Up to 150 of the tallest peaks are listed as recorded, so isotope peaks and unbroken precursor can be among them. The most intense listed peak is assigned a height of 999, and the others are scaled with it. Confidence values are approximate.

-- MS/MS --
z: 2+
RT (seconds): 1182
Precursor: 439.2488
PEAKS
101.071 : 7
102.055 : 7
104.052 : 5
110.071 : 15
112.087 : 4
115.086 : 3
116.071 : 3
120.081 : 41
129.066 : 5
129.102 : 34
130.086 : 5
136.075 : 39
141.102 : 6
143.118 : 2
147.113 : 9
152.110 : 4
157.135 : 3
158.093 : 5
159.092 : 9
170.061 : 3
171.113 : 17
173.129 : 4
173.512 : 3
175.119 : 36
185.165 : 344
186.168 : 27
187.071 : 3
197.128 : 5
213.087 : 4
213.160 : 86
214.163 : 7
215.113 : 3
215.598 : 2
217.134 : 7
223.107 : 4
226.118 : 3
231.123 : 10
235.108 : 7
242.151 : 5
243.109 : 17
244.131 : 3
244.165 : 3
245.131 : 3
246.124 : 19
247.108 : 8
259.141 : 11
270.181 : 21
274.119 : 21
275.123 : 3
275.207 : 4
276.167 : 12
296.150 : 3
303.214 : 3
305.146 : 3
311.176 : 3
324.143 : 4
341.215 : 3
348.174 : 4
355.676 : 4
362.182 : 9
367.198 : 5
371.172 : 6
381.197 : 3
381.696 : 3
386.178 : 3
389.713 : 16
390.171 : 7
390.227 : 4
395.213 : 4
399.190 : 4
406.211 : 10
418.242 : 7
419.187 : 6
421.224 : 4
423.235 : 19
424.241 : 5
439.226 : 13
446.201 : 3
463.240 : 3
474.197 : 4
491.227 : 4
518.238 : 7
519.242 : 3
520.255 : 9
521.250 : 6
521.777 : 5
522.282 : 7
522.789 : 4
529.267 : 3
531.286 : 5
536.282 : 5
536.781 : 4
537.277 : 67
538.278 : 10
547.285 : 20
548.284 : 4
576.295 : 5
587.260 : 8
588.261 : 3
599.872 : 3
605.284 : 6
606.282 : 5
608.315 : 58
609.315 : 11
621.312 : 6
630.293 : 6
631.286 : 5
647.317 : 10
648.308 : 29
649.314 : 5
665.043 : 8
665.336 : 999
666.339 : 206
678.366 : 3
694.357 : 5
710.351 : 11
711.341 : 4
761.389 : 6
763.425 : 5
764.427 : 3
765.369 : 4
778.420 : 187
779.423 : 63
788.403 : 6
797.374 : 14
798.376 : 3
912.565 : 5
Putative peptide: VLGANFTR, probability 0.99
Modifications: none; Formula: C39H64N12O11; Error: +1.5 ppm; Matched intensity: 81%; Backbone bonds with an ion: 7 of 7; Precursor neutral mass: 876.483 Da; Residues the ladder does not order: none
What each peak is:
101.071  int. GA-CO
112.087  Imm-R-NH3
120.081  Imm-F
129.066  int. GA
143.118  int. LG-CO
158.093  y1-NH3
171.113  int. LG
175.119  y1
185.165  a2
186.168  a2 M+1
213.160  b2
214.163  b2 M+1
242.151  int. LGA
243.109  int. GAN
259.141  y2-NH3
270.181  b3
276.167  y2
296.150  y5-NH3++
341.215  b4
381.197  y7-NH3++
381.696  y7-NH3++ M+1
389.713  y7++
406.211  y3-NH3
423.235  y3
424.241  y3 M+1
520.255  y4-NH3
537.277  y4
538.278  y4 M+1
608.315  y5
609.315  y5 M+1
648.308  y6-NH3
649.314  y6-NH3 M+1
665.336  y6
666.339  y6 M+1
761.389  y7-NH3
778.420  y7
779.423  y7 M+1

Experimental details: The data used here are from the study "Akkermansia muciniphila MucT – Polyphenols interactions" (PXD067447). Sampled organism(s): Akkermansia muciniphila ATCC BAA-835. Sample conditions: strain: MucT (ATCC BAA-835); material: cells; medium: basal medium; treatment: vehicle control; time: 12 h. Cleavage enzyme: trypsin. The spectra come from Orbitrap Exploris 480, and fragmentation was by HCD.